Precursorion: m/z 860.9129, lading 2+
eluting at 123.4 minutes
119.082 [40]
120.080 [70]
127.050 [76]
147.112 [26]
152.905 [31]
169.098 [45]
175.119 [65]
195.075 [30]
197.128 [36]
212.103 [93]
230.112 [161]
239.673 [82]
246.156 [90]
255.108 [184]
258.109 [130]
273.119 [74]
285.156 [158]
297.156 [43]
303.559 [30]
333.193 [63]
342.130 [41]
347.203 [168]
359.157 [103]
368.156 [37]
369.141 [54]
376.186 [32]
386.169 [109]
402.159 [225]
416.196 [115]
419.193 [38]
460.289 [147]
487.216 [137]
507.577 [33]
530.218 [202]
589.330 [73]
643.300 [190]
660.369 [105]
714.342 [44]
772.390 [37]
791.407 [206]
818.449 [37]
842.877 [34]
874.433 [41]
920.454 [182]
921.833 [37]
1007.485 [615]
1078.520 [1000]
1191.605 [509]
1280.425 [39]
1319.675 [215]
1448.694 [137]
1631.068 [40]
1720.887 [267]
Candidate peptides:
- (carb)-TQEQLASEMAELTAR (prob. 90%)
PTMs: carbamylation on the N-terminus
Elemental formula: C69H117N21O28S
Monoisotopic mass: 1719.8098 Da
Precursor mass error: +0.9 ppm
Explained intensity: 72%
Cleavages seen: 13 of 14
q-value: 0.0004
Residues the ladder does not order: T1-Q2
Fragment matches:
175.119  y_1
230.112  int QE-CO
246.156  y_2
255.108  b_2-H2O
258.109  int QE
273.119  b_2
347.203  y_3
368.156  int QEQ-H2O
386.169  int QEQ
402.159  b_3
460.289  y_4
530.218  b_4
589.330  y_5
643.300  b_5
660.369  y_6
714.342  b_6
791.407  y_7
920.454  y_8
1007.485  y_9
1078.520  y_10
1191.605  y_11
1319.675  y_12
1448.694  y_13

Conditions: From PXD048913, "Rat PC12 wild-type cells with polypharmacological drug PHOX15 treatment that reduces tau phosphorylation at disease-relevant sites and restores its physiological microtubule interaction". Taxon: Rattus norvegicus. The digesting enzyme was trypsin. Run on Q Exactive.